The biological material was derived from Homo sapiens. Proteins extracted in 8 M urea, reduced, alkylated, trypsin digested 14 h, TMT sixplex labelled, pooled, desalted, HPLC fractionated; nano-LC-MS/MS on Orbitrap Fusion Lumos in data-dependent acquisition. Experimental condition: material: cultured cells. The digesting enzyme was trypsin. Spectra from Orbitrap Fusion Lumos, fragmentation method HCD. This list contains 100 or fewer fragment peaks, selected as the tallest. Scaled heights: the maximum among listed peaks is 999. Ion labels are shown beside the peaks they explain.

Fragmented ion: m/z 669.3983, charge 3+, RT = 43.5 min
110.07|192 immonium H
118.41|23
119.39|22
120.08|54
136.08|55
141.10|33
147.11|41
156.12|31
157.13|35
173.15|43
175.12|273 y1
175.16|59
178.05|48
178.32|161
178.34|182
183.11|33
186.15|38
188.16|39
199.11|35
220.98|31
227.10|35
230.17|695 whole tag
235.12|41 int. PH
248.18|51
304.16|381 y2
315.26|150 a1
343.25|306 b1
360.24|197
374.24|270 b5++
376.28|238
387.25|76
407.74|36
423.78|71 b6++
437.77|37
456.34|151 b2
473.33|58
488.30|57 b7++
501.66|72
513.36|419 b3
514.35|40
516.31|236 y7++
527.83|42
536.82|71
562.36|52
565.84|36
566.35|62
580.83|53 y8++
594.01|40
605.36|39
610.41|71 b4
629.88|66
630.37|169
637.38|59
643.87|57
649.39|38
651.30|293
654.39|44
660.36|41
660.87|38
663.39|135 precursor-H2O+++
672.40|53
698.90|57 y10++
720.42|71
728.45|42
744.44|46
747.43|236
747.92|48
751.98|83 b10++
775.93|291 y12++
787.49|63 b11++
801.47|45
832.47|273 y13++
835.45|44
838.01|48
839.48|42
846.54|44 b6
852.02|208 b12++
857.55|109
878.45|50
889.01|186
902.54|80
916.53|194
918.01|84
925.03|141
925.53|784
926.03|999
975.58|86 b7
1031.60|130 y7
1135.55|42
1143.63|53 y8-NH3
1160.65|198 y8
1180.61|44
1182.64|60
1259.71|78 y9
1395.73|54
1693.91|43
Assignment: (+229.16)-LLGPHVEGLK(+229.16)AEER
P(correct): 99%
Other candidates: none
Modifications: a TMT 6/10/11-plex tag on the N-terminus and a TMT 6/10/11-plex tag on K10 | Formula: C84[13C]8H154N22[15N]2O25 | Theoretical neutral mass: 2005.1726 Da | Mass error: +0.2 ppm | From protein: Mesothelin (MSLN, Q13421) | Protein positions: 550-563 | Order not fixed by the main ion series: G8-K10